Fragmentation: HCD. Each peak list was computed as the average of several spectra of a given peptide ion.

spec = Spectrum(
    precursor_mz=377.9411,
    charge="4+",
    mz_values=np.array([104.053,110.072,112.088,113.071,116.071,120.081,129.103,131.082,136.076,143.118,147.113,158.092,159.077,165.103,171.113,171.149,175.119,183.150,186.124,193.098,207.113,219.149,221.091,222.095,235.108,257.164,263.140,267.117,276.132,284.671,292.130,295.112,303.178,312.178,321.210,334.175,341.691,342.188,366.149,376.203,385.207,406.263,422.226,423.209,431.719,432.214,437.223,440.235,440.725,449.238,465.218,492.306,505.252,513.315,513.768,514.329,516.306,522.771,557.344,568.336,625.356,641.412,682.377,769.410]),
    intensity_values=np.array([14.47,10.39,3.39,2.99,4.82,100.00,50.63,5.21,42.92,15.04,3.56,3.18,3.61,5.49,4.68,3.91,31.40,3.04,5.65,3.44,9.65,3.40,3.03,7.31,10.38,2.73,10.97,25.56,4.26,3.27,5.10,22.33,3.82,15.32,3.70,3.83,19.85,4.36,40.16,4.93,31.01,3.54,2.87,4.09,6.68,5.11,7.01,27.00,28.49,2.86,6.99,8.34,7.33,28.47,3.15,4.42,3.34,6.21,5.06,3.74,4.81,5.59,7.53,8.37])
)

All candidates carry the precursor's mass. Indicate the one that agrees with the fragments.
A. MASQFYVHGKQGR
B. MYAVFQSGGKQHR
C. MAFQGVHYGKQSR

B; MYAVFQSGGKQHR.

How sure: confident
Fragment annotation: 120.081 imm. F; 136.076 imm. Y; 366.149 b3; 175.119 y1; 385.207 y7^2; 440.725 y8-17^2; 440.235 y3; 267.117 a2; 295.112 b2; 341.691 y6^2; 312.178 y2; 143.118 int. AV-28; 104.053 imm. M; 110.072 imm. H; 235.108 int. YA; 207.113 int. YA-28; 769.410 y7; 682.377 y6; 437.223 a4; 465.218 b4; 522.771 y9^2; 186.124 int. GK; 376.203 y7-18^2; 625.356 y5; 171.113 int. AV; 342.188 y6^2 iso1; 276.132 int. FQ; 423.209 y3-17; 334.175 int. YAV; 568.336 y4; 112.088 imm. R-17; 284.671 y4^2; 158.092 y1-17; 513.768 y9-18^2; 422.226 y3-18; 449.238 y8^2; 257.164 int. KQ